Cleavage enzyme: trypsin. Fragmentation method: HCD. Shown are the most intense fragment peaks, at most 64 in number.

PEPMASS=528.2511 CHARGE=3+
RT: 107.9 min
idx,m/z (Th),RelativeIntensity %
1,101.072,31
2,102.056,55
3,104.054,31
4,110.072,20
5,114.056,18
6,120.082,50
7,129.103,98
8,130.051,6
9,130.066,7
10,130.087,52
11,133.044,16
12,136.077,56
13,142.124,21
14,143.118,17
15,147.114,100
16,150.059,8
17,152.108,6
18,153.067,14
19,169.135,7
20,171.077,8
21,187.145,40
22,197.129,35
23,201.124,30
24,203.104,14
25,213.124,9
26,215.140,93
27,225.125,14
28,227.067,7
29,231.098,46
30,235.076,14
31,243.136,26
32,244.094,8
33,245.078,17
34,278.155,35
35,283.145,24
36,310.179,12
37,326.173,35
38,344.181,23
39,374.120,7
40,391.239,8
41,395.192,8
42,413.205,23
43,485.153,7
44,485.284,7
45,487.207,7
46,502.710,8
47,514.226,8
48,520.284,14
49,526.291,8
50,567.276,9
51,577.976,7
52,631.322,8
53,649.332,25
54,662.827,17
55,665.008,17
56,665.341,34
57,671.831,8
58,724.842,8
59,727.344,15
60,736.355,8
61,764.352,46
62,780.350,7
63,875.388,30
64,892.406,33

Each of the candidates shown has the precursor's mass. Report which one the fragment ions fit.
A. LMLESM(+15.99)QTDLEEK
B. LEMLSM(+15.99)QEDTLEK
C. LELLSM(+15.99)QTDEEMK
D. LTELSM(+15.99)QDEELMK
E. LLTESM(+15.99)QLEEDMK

D, i.e. LTELSM(+15.99)QDEELMK. In terms of matched b and y ions, the counts are 2 for A, 2 for B, 3 for C, 9 for D and 4 for E.

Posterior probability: 0.99
Assignments: 101.072 -> imm. Q, 102.056 -> imm. E, 104.054 -> imm. M, 129.103 -> y1-H2O, 130.087 -> y1-NH3, 147.114 -> y1, 187.145 -> a2, 197.129 -> b2-H2O, 201.124 -> LS internal, 203.104 -> TE-CO internal, 215.140 -> b2, 225.125 -> EL-H2O internal, 227.067 -> DE-H2O internal, 231.098 -> TE internal, 235.076 -> SM(+15.99) internal, 243.136 -> EL internal, 244.094 -> QD internal, 245.078 -> DE internal, 278.155 -> y2, 326.173 -> b3-H2O, 344.181 -> b3, 374.120 -> DEE internal, 391.239 -> y3, 487.207 -> DEEL internal, 520.284 -> y4, 526.291 -> b5-H2O, 631.322 -> y5-H2O, 649.332 -> y5, 764.352 -> y6, 875.388 -> y7-NH3, 892.406 -> y7